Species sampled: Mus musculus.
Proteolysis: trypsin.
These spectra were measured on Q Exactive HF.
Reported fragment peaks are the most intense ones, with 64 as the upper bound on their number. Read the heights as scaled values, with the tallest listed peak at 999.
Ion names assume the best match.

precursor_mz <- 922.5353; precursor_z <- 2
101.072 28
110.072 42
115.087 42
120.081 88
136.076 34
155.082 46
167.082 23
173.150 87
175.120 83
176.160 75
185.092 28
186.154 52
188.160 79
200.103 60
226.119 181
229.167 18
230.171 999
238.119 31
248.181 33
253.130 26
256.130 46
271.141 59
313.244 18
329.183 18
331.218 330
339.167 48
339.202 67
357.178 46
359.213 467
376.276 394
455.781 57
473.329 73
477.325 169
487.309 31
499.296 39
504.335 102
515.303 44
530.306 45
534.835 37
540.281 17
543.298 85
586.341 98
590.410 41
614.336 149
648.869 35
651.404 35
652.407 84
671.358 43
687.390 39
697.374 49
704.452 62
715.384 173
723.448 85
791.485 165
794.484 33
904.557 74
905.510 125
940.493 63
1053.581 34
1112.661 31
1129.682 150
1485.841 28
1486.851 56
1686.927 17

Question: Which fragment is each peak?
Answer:
  376.276 y1
  477.325 y2
  590.410 y3
  704.452 y4
  791.485 y5
  1129.682 y8
  1485.841 y12
  359.213 b1
  543.298 b3
  614.336 b4
  715.384 b5
  940.493 b7
  1053.581 b8
  1112.661 y8-NH3
  697.374 b5-H2O
  331.218 a1
  515.303 a3
  586.341 a4
  687.390 a5
  167.082 int. PS-H2O
  185.092 int. PS
  226.119 int. PQ
  238.119 int. PSA-H2O
  256.130 int. PSA
  329.183 int. QIS
  339.202 int. PQI
  357.178 int. PSAT
  540.281 int. PQISN
  101.072 imm. Q
  230.171 intact tag

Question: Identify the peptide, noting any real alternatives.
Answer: [TMT6plex]-EPSATPQISNLTK[TMT6plex]
Est. probability: 99%

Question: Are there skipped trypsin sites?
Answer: It has none.

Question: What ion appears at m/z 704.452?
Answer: Assignment for m/z 704.452: y4, i.e. the last 4 residues (NLTK), charge 1+.

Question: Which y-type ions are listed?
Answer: y1, y2, y3, y4, y5, y8 and y12.

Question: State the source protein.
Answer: CAP-Gly domain-containing linker protein 1 (Clip1, Q922J3), residues 177 to 189.